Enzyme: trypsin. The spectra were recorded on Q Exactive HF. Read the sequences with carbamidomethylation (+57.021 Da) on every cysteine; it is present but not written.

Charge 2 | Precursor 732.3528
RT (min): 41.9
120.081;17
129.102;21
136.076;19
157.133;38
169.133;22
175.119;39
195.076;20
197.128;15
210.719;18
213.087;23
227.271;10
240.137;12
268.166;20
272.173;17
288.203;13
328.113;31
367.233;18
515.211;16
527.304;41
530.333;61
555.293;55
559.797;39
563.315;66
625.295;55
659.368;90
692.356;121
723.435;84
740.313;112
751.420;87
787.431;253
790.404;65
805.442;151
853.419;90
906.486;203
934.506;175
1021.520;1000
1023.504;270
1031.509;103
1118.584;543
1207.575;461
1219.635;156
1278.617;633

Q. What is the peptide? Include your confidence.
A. ETDPSFQEELLR
Confidence in the match: very high, 99%

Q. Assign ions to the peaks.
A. 1021.520 -> y(8); 1118.584 -> y(9); 787.431 -> y(6); 934.506 -> y(7); 659.368 -> y(5); 530.333 -> y(4); 175.119 -> y(1); 559.797 -> y(9)(2+); 328.113 -> b(3)-H2O; 213.087 -> b(2)-H2O; 120.081 -> F immonium; 288.203 -> y(2)

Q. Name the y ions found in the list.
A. y1, y2, y4, y5, y6, y7, y8 and y9.